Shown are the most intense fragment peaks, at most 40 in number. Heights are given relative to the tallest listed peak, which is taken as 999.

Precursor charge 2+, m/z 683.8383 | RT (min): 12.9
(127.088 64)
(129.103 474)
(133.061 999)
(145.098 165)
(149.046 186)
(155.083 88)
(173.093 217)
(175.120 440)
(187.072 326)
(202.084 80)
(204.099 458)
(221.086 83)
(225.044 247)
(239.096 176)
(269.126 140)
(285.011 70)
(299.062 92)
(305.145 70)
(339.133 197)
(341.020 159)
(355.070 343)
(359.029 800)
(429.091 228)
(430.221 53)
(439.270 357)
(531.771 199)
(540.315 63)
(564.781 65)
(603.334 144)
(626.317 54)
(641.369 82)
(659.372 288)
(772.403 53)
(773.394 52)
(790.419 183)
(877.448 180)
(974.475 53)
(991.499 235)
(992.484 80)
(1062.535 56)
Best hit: KLNTTTMSNATAN
Chance of being right: 99%
Molecular formula: C54H95N17O22S | Mass error: +4.5 ppm | Cleavages seen: 7 of 12 | Precursor neutral mass: 1365.662 Da
Identified fragments:
(127.088 64) [?]
(129.103 474) [?]
(133.061 999) [y1]
(145.098 165) [AT-28 internal]
(149.046 186) [?]
(155.083 88) [AT-18 internal]
(173.093 217) [AT internal]
(175.120 440) [?]
(187.072 326) [y2-17]
(202.084 80) [SN internal]
(204.099 458) [y2]
(221.086 83) [?]
(225.044 247) [?]
(239.096 176) [?]
(269.126 140) [?]
(285.011 70) [?]
(299.062 92) [?]
(305.145 70) [y3]
(339.133 197) [?]
(341.020 159) [?]
(355.070 343) [?]
(359.029 800) [?]
(429.091 228) [?]
(430.221 53) [b8-18^2]
(439.270 357) [b4-18]
(531.771 199) [b10^2]
(540.315 63) [b5-18]
(564.781 65) [?]
(603.334 144) [?]
(626.317 54) [?]
(641.369 82) [b6-18]
(659.372 288) [b6]
(772.403 53) [b7-18]
(773.394 52) [b7-17]
(790.419 183) [b7]
(877.448 180) [b8]
(974.475 53) [b9-17]
(991.499 235) [b9]
(992.484 80) [?]
(1062.535 56) [b10]

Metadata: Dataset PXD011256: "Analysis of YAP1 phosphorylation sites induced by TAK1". The sample was sourced from Homo sapiens. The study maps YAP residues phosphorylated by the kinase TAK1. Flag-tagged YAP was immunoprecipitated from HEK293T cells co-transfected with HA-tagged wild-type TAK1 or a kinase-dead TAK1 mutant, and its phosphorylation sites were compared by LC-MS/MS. Recorded for this sample: strain: HEK293T; material: cells; genotype: Flag-YAP with HA-TAK1 overexpression; extract: anti-Flag immunoprecipitate (YAP). Protein cleavage by trypsin. The fragmentation method was HCD, and the measurements were made on LTQ Orbitrap Elite.